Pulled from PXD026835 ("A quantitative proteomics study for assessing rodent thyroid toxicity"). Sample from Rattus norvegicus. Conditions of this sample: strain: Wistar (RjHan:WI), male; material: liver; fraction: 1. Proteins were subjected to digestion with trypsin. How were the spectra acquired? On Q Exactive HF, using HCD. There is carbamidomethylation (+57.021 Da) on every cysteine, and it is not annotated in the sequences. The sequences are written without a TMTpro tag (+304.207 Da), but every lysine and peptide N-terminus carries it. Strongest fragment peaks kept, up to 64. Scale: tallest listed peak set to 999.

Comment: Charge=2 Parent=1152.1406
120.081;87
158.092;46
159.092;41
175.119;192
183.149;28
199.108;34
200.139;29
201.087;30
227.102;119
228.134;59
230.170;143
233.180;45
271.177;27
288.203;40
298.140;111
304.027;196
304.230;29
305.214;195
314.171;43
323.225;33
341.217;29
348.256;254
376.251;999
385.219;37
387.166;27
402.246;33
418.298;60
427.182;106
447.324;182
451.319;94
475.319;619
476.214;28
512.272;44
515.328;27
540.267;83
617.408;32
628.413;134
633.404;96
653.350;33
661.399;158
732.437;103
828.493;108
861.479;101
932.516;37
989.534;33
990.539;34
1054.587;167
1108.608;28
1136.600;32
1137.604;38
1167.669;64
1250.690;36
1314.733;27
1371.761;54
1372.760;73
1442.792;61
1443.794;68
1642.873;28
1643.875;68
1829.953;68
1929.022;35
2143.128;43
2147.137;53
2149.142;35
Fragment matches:
175.119,y1
288.203,y2
402.246,y3
515.328,y4
628.413,y5
828.493,y7
1054.587,y9
1167.669,y10
1314.733,y11
1371.761,y12
1442.792,y13
1642.873,y15
376.251,b1
475.319,b2
661.399,b3
732.437,b4
861.479,b5
932.516,b6
989.534,b7
1136.600,b8
158.092,y1-NH3
271.177,y2-NH3
385.219,y3-NH3
348.256,a1
447.324,a2
633.404,a3
1108.608,a8
199.108,internal PE-CO
200.139,internal LN-CO
201.087,internal AE
227.102,internal PE
228.134,internal LN
298.140,internal PEA
314.171,internal AEL
341.217,internal LLN
387.166,internal WAE
427.182,internal PEAE
540.267,internal PEAEL
653.350,internal PEAELL
120.081,imm(F)
159.092,imm(W)
305.214,whole tag
990.539,b7 M+1
1137.604,b8 M+1
1372.760,y12 M+1
1443.794,y13 M+1
Suggested sequence: AVWAEAGFLPEAELLNLR
Chance of being right: 0.99
Lower-ranked matches: none
PTMs: only the fixed ones; Mass error: +0.9 ppm; Explained intensity: 82%; Backbone bonds with an ion: 15 of 17; Protein: Transketolase (Tkt, P50137); Position in protein: 84-101; Observed mass: 2302.267 Da; Residues the ladder does not order: P10-E11, A12-E13